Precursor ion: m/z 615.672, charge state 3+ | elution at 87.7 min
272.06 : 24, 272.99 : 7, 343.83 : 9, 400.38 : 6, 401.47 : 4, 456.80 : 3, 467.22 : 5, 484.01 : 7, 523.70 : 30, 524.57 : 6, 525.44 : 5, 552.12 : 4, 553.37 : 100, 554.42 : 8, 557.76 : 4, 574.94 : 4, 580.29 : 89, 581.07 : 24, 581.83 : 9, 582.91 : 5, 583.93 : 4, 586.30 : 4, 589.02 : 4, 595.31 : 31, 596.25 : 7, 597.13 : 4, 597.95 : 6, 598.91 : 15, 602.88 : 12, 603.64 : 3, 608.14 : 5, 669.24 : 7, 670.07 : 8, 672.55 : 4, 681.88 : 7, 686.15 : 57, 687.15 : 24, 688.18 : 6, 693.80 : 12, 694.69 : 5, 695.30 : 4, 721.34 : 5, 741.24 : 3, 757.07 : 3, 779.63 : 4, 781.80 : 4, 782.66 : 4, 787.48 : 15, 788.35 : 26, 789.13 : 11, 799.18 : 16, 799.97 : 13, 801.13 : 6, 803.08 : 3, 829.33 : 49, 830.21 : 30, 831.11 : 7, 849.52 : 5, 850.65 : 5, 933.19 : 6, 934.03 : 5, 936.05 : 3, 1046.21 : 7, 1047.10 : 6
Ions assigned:
| m/z | ion |
|---|---|
| 343.83 | y6++ or y3-NH3 |
| 456.80 | y8++ |
| 523.70 | b10++ |
| 574.94 | b5 |
| 580.29 | b11++ |
| 586.30 | y11++ |
| 589.02 | y5 |
| 686.15 | y6 |
| 687.15 | y6 isotope |
| 693.80 | b13++ |
| 799.18 | y7 or b15++ |
| 933.19 | b9 |
| 1046.21 | b10 |
| 1047.10 | b10 isotope |
Assignment: WAM[Oxidation]LGVAGMLLPEVLTK, 0.90 or WAMLGVAGM[Oxidation]LLPEVLTK, 0.05
The fragments leave the site open.
Modifications: oxidation on M3
Molecular formula: C85H141N19O22S2
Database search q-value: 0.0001

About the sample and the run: Proteins were cut into peptides with trypsin. Peptide fragmentation: CID. The fragment scans are low resolution (about ±0.5 m/z).